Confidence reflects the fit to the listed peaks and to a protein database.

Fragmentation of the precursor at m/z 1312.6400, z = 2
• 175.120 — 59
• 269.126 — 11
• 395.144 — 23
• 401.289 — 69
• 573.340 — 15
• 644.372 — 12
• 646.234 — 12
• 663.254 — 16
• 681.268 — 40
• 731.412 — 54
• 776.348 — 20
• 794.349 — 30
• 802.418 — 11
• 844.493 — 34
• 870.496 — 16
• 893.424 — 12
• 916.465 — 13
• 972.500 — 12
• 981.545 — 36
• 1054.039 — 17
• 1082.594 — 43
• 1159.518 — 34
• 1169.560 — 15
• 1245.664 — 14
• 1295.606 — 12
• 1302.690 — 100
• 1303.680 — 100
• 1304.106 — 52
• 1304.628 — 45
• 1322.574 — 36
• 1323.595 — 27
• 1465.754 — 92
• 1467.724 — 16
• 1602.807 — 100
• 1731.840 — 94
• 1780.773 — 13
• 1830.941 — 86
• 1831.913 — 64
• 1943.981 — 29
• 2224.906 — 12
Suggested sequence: GTQC(cam)AYIVEHYGYTHLSAGDLLR
Assignment confidence: 99%
Close rivals: none in contention
PTMs: carbamidomethylation on C4
Precursor mass error: +6.3 ppm
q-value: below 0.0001
Order taken from the database: G1-Q3, C4-A5, G19-D20
Peak annotations:
• 175.120 — 59 <y1>
• 269.126 — 11 <b3-H2O>
• 395.144 — 23 <?>
• 401.289 — 69 <y3>
• 573.340 — 15 <y5>
• 644.372 — 12 <y6>
• 646.234 — 12 <?>
• 663.254 — 16 <b6-H2O>
• 681.268 — 40 <b6>
• 731.412 — 54 <y7>
• 776.348 — 20 <b7-H2O>
• 794.349 — 30 <b7>
• 802.418 — 11 <?>
• 844.493 — 34 <y8>
• 870.496 — 16 <?>
• 893.424 — 12 <b8>
• 916.465 — 13 <?>
• 972.500 — 12 <y17++>
• 981.545 — 36 <y9>
• 1054.039 — 17 <y18++>
• 1082.594 — 43 <y10>
• 1159.518 — 34 <b10>
• 1169.560 — 15 <y20++>
• 1245.664 — 14 <y11>
• 1295.606 — 12 <?>
• 1302.690 — 100 <y12>
• 1303.680 — 100 <?>
• 1304.106 — 52 <parent-NH3++>
• 1304.628 — 45 <?>
• 1322.574 — 36 <b11>
• 1323.595 — 27 <?>
• 1465.754 — 92 <y13>
• 1467.724 — 16 <?>
• 1602.807 — 100 <y14>
• 1731.840 — 94 <y15>
• 1780.773 — 13 <b15>
• 1830.941 — 86 <y16>
• 1831.913 — 64 <?>
• 1943.981 — 29 <y17>
• 2224.906 — 12 <?>

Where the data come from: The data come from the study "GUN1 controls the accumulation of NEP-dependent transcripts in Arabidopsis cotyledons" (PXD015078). Origin (species): Arabidopsis thaliana. Conditions of this sample: strain: Col-0; genotype: wild type; material: seedlings (cotyledons); treatment: lincomycin; time: 6 days after sowing; extract: soluble protein fraction. enzyme=trypsin. Acquisition was done on Q Exactive.